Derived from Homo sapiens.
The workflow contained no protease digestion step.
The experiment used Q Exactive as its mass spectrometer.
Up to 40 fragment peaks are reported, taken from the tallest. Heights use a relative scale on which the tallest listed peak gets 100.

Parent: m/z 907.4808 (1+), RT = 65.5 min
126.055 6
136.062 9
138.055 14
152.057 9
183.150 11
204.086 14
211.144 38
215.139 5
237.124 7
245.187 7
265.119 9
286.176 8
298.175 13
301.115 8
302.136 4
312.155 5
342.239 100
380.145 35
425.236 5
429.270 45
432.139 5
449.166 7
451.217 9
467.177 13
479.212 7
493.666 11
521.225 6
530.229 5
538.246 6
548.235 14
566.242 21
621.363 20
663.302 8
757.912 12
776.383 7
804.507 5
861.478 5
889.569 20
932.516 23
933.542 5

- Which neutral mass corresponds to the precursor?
  (m/z − 1.00728) × 1 = 906.474 Da.

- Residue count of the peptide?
  The peptide has 8 residues.

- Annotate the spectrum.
  245.19 = y2, 342.24 = y3, 429.27 = y4, 265.12 = b2, 380.15 = b3, 479.21 = b4, 566.24 = b5, 663.30 = b6, 776.38 = b7, 548.24 = b5-H2O, 237.12 = a2, 451.22 = a4, 183.15 = int(PL-CO), 211.14 = int(PL), 298.18 = int(SPL), 302.14 = int(DVS)

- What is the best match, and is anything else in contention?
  {"TYDVSPLL": "99%"}

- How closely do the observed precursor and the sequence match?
  The computed m/z is 907.4771; the error is therefore +4.0 ppm.

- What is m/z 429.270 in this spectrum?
  m/z 429.270 represents y4, namely the last 4 residues (SPLL), charge 1+.

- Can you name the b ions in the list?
  b2, b3, b4, b5, b6 and b7.

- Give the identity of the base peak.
  mz=342.239; ion=y3; description=the last 3 residues (PLL), charge 1+